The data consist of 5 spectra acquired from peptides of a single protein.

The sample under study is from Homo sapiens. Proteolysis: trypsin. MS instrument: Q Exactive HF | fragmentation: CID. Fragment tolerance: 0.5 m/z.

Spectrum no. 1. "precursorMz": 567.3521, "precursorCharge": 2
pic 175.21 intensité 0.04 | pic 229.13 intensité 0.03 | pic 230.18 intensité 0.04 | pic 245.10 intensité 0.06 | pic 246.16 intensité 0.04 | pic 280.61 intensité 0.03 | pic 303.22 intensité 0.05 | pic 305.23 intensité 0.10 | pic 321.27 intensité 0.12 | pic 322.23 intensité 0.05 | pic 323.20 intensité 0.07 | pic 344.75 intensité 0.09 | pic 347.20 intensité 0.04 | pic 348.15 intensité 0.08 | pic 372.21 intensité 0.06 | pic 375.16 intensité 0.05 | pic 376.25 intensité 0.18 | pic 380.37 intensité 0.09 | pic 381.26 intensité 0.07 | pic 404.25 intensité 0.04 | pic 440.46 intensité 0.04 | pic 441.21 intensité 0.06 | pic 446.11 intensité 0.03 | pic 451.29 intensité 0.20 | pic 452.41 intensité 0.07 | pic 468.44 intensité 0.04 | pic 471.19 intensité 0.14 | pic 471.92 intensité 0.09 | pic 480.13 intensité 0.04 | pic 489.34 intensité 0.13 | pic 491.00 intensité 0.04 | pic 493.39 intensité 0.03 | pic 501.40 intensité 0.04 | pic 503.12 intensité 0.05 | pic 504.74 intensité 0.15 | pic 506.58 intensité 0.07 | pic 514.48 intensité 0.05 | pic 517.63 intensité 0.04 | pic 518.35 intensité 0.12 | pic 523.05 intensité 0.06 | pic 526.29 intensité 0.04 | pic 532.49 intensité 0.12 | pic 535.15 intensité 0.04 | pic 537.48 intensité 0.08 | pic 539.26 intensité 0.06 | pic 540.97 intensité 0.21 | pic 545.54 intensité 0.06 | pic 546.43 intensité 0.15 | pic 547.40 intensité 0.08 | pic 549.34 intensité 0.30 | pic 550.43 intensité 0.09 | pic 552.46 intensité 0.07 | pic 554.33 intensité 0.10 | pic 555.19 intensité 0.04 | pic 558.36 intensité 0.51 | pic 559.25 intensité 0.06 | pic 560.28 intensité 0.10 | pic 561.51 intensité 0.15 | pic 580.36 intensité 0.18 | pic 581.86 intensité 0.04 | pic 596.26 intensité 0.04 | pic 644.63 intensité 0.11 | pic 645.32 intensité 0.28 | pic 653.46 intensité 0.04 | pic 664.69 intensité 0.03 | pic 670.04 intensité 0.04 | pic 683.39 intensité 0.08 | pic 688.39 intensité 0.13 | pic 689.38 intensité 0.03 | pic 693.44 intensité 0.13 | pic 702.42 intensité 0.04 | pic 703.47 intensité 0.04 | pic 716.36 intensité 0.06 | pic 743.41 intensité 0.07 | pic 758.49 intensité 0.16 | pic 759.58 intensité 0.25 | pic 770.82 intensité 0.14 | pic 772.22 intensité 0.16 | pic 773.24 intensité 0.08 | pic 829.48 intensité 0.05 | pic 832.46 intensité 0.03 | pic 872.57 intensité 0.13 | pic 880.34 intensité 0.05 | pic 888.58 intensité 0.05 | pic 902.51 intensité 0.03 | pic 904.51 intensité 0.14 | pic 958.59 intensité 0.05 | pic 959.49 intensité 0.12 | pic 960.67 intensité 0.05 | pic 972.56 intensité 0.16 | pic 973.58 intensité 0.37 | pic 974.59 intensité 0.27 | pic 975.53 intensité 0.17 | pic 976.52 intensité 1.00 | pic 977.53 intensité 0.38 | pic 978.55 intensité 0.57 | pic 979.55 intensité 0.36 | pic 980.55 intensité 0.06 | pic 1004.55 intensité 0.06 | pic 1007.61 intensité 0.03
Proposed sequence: (+304.21)-ALAQALSR (95%)
Ions assigned:
- 175.21: y(1)
- 245.10: y(2)-17
- 375.16: y(3)
- 376.25: b(1)
- 489.34: b(2)
- 532.49: a(3)
- 558.36: prec-18(2+)
- 560.28: b(3)
- 645.32: y(6)
- 688.39: b(4)
- 689.38: b(4)+i
- 758.49: y(7)
- 759.58: b(5)
- 872.57: b(6)
- 959.49: b(7)
- 960.67: b(7)+i

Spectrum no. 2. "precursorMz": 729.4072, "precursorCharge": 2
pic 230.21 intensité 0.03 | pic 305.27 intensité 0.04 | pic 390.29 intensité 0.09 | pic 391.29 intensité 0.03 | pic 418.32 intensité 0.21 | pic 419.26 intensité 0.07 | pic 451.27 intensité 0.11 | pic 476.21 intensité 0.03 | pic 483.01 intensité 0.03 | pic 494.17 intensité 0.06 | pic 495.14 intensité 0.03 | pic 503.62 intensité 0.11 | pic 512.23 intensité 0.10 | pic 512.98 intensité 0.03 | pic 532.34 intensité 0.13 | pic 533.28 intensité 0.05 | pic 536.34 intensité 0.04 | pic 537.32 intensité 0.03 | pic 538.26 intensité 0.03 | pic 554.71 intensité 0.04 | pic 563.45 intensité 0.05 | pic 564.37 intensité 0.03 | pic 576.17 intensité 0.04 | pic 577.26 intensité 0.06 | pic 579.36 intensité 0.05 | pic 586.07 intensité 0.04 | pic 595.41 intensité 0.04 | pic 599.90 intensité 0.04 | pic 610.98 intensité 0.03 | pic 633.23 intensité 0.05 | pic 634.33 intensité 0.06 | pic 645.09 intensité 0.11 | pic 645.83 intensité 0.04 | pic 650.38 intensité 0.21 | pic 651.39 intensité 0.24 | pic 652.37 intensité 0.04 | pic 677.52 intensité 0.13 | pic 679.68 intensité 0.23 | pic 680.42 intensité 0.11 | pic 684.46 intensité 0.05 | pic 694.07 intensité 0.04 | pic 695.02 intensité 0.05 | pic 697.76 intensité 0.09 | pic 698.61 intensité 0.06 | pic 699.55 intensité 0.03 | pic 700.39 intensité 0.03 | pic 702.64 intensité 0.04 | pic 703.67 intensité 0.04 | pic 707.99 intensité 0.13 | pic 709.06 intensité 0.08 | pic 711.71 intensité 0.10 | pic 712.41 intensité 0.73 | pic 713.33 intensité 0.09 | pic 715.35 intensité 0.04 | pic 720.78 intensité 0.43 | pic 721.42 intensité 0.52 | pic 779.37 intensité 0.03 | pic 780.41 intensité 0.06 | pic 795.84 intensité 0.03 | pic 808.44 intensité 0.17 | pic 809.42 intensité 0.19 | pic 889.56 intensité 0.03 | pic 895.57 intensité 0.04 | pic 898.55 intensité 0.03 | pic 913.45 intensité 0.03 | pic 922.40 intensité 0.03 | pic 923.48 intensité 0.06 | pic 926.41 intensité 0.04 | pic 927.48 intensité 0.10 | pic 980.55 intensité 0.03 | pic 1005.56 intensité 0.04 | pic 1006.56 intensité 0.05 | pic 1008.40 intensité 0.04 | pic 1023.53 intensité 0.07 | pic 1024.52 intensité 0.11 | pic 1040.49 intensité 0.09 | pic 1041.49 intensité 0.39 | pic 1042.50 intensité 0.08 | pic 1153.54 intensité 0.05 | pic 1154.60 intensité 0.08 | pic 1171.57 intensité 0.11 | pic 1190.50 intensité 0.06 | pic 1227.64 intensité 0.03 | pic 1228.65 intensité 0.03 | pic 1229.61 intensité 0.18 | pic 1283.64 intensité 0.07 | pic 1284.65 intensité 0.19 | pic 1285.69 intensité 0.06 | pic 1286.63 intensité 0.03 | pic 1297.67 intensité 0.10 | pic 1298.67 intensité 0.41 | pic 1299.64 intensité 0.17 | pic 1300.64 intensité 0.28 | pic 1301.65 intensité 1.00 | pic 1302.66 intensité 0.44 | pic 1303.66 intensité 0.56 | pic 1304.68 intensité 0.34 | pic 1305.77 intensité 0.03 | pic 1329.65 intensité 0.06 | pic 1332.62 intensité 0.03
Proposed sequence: (+304.21)-LNFENTFLR (99%)
Ions assigned:
- 390.29: a(1)
- 418.32: b(1)
- 419.26: b(1)+i
- 532.34: b(2)
- 533.28: b(2)+i
- 536.34: y(4)
- 650.38: y(5)
- 651.39: a(3)
- 720.78: prec-18(2+)
- 779.37: y(6)
- 808.44: b(4)
- 926.41: y(7)
- 1005.56: b(6)-18
- 1006.56: b(6)-17
- 1040.49: y(8)
- 1153.54: b(7)-17
- 1283.64: b(8)

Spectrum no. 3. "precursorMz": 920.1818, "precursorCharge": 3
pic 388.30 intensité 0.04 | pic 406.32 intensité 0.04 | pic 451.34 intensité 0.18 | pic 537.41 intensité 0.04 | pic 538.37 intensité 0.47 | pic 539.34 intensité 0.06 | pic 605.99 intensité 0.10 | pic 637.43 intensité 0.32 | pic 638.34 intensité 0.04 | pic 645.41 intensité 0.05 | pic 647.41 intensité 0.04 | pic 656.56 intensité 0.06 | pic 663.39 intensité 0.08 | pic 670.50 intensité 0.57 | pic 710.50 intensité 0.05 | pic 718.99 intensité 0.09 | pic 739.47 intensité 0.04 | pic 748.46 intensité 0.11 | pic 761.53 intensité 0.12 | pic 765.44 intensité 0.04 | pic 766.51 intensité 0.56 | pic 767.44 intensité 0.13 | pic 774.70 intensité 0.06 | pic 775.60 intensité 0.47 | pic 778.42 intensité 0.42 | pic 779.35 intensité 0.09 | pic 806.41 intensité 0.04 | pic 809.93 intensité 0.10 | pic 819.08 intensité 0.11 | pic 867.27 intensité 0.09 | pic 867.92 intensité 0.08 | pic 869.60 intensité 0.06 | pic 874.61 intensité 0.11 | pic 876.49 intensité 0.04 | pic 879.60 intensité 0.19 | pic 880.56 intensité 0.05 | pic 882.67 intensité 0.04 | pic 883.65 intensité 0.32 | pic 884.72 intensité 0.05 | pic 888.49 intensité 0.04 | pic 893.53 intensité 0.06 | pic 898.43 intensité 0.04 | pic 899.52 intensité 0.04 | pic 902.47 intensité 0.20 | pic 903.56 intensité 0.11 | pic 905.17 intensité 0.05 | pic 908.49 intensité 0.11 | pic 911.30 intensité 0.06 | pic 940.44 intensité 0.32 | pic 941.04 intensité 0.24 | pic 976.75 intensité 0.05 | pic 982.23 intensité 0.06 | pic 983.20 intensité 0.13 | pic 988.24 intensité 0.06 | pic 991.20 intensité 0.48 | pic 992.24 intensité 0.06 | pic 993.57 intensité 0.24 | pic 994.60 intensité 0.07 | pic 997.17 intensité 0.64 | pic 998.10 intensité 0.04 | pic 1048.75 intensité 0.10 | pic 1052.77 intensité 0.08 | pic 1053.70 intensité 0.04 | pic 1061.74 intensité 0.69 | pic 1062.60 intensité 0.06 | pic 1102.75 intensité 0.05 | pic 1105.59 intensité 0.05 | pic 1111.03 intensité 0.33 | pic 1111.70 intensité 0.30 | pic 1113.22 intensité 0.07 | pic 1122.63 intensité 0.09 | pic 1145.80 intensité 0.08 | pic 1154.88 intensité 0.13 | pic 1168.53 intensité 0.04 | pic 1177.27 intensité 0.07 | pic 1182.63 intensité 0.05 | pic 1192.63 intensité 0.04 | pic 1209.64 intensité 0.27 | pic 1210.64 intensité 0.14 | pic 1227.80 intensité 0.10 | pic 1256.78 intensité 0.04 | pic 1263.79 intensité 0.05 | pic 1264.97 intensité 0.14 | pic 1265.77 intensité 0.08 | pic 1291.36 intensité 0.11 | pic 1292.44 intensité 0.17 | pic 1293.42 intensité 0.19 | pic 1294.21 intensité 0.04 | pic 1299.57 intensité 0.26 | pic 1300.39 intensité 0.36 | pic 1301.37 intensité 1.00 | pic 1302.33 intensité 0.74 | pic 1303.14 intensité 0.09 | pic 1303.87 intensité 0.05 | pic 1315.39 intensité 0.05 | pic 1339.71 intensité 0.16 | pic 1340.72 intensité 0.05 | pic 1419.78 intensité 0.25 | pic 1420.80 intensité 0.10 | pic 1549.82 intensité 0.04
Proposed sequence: (+304.21)-TQEDK(+304.21)EPISENIEVSK(+304.21) (99%)
Ions assigned:
- 406.32: b(1)
- 451.34: y(1)
- 538.37: y(2)
- 539.34: y(2)+i
- 637.43: y(3)
- 638.34: y(3)+i
- 645.41: b(3)-18
- 663.39: b(3)
- 670.50: b(6)(2+)
- 710.50: y(10)(2+)
- 718.99: b(7)(2+)
- 748.46: y(4)-18
- 766.51: y(4)
- 767.44: y(4)+i
- 775.60: b(8)(2+)
- 778.42: b(4)
- 779.35: b(4)+i
- 809.93: b(9)-18(2+)
- 819.08: b(9)(2+)
- 874.61: b(10)-18(2+)
- 879.60: y(5)
- 880.56: y(5)+i
- 883.65: b(10)(2+)
- 940.44: b(11)(2+)
- 991.20: y(12)(2+)
- 993.57: y(6)
- 994.60: y(6)+i
- 997.17: b(12)(2+)
- 1048.75: y(13)(2+)
- 1061.74: b(13)(2+)
- 1105.59: y(7)-17
- 1111.03: b(14)(2+)
- 1113.22: y(14)(2+)
- 1122.63: y(7)
- 1154.88: b(15)(2+)
- 1177.27: y(15)(2+)
- 1209.64: y(8)
- 1339.71: b(6)
- 1340.72: b(6)+i
- 1419.78: y(10)
- 1420.80: y(10)+i
- 1549.82: b(8)

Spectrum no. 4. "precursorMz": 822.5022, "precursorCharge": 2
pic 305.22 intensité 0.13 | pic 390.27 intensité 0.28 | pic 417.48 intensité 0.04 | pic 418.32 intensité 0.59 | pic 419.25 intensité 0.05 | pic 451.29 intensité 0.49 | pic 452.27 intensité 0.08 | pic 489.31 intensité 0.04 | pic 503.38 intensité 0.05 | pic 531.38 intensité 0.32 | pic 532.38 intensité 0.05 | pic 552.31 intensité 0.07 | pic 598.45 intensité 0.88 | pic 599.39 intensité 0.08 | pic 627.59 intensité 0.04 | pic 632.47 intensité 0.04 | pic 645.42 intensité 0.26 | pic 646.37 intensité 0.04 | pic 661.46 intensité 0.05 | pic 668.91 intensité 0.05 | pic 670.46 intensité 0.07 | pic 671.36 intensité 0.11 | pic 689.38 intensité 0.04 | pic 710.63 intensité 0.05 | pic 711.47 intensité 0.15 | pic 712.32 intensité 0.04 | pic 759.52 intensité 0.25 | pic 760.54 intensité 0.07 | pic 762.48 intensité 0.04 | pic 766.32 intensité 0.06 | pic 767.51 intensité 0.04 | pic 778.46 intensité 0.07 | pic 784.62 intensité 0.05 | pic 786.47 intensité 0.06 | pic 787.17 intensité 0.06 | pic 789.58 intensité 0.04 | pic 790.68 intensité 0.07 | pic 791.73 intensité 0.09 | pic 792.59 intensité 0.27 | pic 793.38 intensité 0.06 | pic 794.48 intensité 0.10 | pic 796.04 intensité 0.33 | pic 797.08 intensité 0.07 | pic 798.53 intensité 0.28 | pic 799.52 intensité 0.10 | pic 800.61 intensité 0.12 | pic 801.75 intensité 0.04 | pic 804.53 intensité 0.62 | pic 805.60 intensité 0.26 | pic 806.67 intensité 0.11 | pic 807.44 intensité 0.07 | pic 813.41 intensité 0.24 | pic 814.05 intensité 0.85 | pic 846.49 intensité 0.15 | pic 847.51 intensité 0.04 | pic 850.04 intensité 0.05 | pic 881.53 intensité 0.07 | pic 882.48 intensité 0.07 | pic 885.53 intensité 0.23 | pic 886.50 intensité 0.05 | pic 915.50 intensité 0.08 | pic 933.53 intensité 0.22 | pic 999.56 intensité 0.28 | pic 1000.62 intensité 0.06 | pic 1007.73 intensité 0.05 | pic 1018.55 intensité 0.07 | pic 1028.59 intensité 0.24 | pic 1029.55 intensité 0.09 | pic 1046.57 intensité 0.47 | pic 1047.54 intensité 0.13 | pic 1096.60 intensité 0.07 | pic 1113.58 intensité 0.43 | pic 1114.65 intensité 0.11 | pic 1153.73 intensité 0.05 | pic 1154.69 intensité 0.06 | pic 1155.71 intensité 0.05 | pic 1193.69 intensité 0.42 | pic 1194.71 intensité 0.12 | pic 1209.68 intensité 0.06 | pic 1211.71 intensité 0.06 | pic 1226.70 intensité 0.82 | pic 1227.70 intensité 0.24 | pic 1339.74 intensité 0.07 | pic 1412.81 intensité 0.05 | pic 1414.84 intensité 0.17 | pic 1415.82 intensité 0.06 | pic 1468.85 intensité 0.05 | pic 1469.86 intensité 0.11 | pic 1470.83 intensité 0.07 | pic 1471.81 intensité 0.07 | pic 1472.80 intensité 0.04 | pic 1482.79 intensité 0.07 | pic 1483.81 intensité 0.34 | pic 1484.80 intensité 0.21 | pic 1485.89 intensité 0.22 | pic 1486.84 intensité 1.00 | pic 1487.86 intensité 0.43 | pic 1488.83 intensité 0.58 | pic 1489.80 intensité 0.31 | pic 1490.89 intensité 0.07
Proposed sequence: (+304.21)-ILNNSSIFK(+304.21) (99%)
Ions assigned:
- 390.27: a(1)
- 418.32: b(1)
- 419.25: b(1)+i
- 451.29: y(1)
- 452.27: y(1)+i
- 503.38: a(2)
- 531.38: b(2)
- 532.38: b(2)+i
- 598.45: y(2)
- 599.39: y(2)+i
- 645.42: b(3)
- 646.37: b(3)+i
- 711.47: y(3)
- 712.32: y(3)+i
- 759.52: b(4)
- 760.54: b(4)+i
- 798.53: y(4)
- 799.52: y(4)+i
- 813.41: prec-18(2+)
- 846.49: b(5)
- 847.51: b(5)+i
- 885.53: y(5)
- 886.50: y(5)+i
- 915.50: b(6)-18
- 933.53: b(6)
- 999.56: y(6)
- 1000.62: y(6)+i
- 1028.59: b(7)-18
- 1046.57: b(7)
- 1047.54: b(7)+i
- 1096.60: y(7)-17
- 1113.58: y(7)
- 1114.65: y(7)+i
- 1193.69: b(8)
- 1194.71: b(8)+i
- 1209.68: y(8)-17
- 1226.70: y(8)
- 1227.70: y(8)+i

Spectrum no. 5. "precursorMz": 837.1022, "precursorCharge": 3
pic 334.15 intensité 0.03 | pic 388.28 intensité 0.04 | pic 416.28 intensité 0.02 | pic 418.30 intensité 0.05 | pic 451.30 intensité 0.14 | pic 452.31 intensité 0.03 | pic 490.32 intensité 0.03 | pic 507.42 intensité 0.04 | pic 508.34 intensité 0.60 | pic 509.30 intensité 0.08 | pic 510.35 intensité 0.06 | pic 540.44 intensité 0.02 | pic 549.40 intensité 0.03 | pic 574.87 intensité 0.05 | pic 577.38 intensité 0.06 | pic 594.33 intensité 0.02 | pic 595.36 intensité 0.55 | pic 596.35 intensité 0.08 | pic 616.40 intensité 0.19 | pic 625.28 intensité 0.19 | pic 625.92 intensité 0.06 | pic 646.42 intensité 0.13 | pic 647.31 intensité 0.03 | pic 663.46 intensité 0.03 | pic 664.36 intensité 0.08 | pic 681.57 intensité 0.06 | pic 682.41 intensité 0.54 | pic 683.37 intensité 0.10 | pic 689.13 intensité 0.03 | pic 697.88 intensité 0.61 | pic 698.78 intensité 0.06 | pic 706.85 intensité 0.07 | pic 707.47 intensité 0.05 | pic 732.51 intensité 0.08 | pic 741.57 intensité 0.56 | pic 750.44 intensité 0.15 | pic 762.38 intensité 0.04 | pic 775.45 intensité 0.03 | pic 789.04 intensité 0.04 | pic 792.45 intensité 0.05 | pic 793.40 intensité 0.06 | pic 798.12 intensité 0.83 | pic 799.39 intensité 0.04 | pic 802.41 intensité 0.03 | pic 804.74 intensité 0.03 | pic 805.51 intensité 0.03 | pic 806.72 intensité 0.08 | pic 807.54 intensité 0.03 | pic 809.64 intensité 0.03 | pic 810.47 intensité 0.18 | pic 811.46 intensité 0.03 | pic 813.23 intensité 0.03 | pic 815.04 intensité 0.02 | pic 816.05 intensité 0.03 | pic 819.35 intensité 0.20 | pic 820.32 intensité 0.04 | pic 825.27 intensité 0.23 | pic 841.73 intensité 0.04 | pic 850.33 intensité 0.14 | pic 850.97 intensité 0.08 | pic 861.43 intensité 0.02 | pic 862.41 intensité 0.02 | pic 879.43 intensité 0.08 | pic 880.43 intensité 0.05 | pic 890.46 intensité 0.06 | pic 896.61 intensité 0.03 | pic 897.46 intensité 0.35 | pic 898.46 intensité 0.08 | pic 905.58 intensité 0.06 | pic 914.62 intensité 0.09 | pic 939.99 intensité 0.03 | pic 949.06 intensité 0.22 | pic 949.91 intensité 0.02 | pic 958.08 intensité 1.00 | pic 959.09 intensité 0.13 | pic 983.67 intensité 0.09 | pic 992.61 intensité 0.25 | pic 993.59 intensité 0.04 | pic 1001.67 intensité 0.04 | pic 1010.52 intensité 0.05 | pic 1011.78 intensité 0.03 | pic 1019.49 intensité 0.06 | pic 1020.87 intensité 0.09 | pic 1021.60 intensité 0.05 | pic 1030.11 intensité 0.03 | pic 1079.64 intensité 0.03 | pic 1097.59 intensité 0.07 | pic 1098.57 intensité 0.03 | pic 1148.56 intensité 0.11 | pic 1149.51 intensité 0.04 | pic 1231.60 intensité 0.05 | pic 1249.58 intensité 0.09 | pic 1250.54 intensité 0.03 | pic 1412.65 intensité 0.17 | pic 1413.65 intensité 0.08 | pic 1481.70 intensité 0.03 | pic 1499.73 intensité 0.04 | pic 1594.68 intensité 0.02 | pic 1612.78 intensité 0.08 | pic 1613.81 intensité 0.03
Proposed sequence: (+304.21)-ITNEQEETYSLSQSSGK(+304.21) (99%)
Ions assigned:
- 418.30: b(1)
- 451.30: y(1)
- 452.31: y(1)+i
- 490.32: y(2)-18
- 508.34: y(2)
- 509.30: y(2)+i
- 549.40: y(8)(2+)
- 577.38: y(3)-18
- 595.36: y(3)
- 596.35: y(3)+i
- 616.40: b(3)-17 or b(8)-18(2+)
- 625.28: b(8)(2+)
- 664.36: y(4)-18
- 682.41: y(4)
- 683.37: y(4)+i
- 697.88: b(9)-18(2+)
- 706.85: b(9)(2+)
- 741.57: b(10)-18(2+)
- 750.44: b(10)(2+)
- 762.38: b(4)
- 792.45: y(5)-18
- 793.40: y(5)-17
- 798.12: b(11)-18(2+)
- 806.72: b(11)(2+)
- 810.47: y(5)
- 811.46: y(5)+i
- 850.33: b(12)(2+)
- 879.43: y(6)-18
- 890.46: b(5)
- 897.46: y(6)
- 898.46: y(6)+i
- 914.62: b(13)(2+)
- 949.06: b(14)-18(2+)
- 958.08: b(14)(2+)
- 992.61: y(7)-18 or b(15)-18(2+)
- 1010.52: y(7)
- 1019.49: b(6)
- 1030.11: b(16)(2+)
- 1079.64: y(8)-18
- 1097.59: y(8)
- 1098.57: y(8)+i
- 1148.56: b(7)
- 1149.51: b(7)+i
- 1231.60: b(8)-18
- 1249.58: b(8)
- 1250.54: b(8)+i
- 1412.65: b(9)
- 1413.65: b(9)+i
- 1481.70: b(10)-18
- 1499.73: b(10)
- 1612.78: b(11)
- 1613.81: b(11)+i

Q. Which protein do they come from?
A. Shugoshin 2 (SGO2, Q562F6).

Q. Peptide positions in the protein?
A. ILNNSSIFK (43-51), ALAQALSR (60-67), LNFENTFLR (89-97), ITNEQEETYSLSQSSGK (496-512), TQEDKEPISENIEVSK (650-665).

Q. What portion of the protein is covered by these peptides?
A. Coverage: 59 of 1265 residues, 5%.